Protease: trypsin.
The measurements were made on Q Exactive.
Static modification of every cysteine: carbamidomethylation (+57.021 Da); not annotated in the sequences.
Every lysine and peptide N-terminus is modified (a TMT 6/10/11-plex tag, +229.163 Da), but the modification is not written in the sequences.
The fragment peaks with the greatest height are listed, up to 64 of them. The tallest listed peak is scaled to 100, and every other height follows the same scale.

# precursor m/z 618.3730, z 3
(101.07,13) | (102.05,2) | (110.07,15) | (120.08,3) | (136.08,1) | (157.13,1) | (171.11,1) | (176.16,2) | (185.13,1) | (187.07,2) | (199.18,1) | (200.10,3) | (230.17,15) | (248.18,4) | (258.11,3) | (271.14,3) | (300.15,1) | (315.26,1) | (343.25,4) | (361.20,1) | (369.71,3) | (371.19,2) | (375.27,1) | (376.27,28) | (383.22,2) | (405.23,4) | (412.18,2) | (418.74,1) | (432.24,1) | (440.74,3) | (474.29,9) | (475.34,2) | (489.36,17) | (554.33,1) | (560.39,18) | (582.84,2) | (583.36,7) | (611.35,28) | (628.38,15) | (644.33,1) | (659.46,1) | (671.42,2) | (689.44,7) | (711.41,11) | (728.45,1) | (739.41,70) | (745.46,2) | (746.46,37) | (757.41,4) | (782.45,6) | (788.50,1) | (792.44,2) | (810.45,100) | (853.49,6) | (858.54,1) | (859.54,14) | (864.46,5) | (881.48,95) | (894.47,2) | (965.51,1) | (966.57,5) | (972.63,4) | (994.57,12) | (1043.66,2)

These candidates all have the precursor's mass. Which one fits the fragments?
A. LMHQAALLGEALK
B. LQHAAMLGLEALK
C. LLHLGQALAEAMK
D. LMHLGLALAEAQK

It is A, LMHQAALLGEALK. A count of matched b and y ions gives 17 for A, 10 for B, 2 for C and 4 for D.

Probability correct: 0.99
Fragment assignments:
* 101.07 = immonium Q
* 102.05 = immonium E
* 110.07 = immonium H
* 157.13 = int. AL-CO
* 171.11 = int. LG
* 185.13 = int. AL
* 187.07 = int. GE
* 200.10 = int. QA
* 230.17 = intact tag
* 258.11 = int. GEA
* 271.14 = int. QAA
* 300.15 = int. LGE
* 315.26 = a1
* 343.25 = b1
* 361.20 = b4-H2O++
* 371.19 = int. LGEA
* 376.27 = y1
* 432.24 = b6-H2O++
* 474.29 = b2
* 489.36 = y2
* 554.33 = b8++
* 560.39 = y3
* 582.84 = b9++
* 583.36 = a3
* 611.35 = b3
* 671.42 = y4-H2O
* 689.44 = y4
* 711.41 = a4
* 728.45 = y5-H2O
* 739.41 = b4
* 746.46 = y5
* 782.45 = a5
* 792.44 = b5-H2O
* 810.45 = b5
* 853.49 = a6
* 859.54 = y6
* 864.46 = b6-NH3
* 881.48 = b6
* 966.57 = a7
* 972.63 = y7
* 994.57 = b7
* 1043.66 = y8